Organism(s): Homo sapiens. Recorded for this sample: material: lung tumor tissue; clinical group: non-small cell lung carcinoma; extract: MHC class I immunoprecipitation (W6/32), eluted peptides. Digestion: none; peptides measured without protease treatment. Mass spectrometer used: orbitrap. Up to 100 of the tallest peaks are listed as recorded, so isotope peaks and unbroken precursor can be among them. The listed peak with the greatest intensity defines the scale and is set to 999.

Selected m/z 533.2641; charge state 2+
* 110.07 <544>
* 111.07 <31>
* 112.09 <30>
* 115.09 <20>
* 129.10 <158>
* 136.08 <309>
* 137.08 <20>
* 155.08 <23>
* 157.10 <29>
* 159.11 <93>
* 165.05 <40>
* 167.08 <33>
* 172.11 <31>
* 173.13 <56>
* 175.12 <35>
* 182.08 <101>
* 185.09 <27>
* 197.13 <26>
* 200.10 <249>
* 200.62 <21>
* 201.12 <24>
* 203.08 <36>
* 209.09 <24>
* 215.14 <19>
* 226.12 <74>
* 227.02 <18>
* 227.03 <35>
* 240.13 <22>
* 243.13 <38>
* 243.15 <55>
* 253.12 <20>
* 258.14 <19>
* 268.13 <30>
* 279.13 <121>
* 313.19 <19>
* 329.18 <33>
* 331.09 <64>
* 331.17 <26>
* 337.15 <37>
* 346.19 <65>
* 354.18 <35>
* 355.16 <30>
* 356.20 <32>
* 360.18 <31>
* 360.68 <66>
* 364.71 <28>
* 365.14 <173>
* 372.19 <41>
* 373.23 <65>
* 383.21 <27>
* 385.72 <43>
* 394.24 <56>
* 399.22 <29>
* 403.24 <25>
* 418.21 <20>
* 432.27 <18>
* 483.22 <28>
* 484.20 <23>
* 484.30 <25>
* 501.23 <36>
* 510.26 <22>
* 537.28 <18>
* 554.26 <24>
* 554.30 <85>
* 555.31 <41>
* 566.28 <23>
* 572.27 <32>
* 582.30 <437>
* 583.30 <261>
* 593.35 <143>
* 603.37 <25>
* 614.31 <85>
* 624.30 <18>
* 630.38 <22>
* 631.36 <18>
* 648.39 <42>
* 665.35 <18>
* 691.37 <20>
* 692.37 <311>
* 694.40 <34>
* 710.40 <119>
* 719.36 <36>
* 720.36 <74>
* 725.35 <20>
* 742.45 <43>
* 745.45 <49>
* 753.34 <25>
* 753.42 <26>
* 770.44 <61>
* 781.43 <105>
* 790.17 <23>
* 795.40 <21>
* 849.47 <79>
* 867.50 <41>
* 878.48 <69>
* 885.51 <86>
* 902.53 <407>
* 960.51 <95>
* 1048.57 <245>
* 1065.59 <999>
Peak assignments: imm(Y) (136.08) | imm(Y) iso1 (137.08) | a(2) (172.11) | y(1) (182.08) | b(2) (200.10) | y(2) (253.12) | b(3) (313.19) | y(4) (510.26) | y(5) (624.30) | y(6) (753.34) | b(7)-H2O (795.40)
Candidates:
* AQIENKEAY (probable)
Modified residues: none | Theoretical neutral mass: 1064.5138 Da | Protein's organism: Homo sapiens | Observed mass: 1064.514 Da | Order not fixed by the main ion series: A1-Q2, K6-E7